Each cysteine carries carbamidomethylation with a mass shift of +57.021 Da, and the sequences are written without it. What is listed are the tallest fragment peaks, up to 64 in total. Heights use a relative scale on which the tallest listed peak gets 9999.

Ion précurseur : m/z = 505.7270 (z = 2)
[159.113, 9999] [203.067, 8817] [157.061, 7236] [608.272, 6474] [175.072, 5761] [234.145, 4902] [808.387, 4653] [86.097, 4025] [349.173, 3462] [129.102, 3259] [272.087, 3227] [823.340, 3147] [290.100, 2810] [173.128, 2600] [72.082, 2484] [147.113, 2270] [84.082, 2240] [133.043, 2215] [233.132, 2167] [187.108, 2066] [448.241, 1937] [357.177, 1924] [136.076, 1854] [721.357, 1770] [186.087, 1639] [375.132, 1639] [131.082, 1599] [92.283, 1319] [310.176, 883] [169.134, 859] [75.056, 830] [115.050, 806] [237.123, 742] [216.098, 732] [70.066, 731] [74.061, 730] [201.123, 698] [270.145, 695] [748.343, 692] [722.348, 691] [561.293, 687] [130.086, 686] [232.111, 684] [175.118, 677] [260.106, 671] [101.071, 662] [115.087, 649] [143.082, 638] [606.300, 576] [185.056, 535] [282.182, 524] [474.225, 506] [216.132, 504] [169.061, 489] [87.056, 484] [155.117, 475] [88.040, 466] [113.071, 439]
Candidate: SDSLCVDSK
Certainty: very high
Calculated mass: 1009.4386 Da; Intensity explained: 59%; Bond coverage: 7 of 8; Protein match: WSC domain-containing protein (THAPSDRAFT_23685, B8C6H6)
Matched peaks: immonium V at 72.082 | immonium K-NH3 at 84.082 | immonium L/I at 86.097 | immonium D at 88.040 | y(1)-H2O at 129.102 | y(1)-NH3 at 130.086 | immonium C(cam) at 133.043 | y(1) at 147.113 | SL-CO internal at 173.128 | a(2) at 175.072 | b(2)-H2O at 185.056 | SL internal at 201.123 | b(2) at 203.067 | y(2)-H2O at 216.132 | CV-CO internal at 232.111 | y(2) at 234.145 | CV internal at 260.106 | b(3)-H2O at 272.087 | b(3) at 290.100 | y(3) at 349.173 | CVD internal at 375.132 | y(4) at 448.241 | y(5) at 608.272 | y(6) at 721.357 | y(7) at 808.387

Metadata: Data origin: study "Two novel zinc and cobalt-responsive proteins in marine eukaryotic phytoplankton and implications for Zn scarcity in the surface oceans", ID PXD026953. Sample details: organism: Thalassiosira pseudonana; strain: CCMP1335; material: whole cells; treatment: zinc added (no cobalt); time: log phase; medium: EDTA-buffered trace metal seawater medium. The peptides result from digestion with trypsin. For these measurements the instrument was Q Exactive.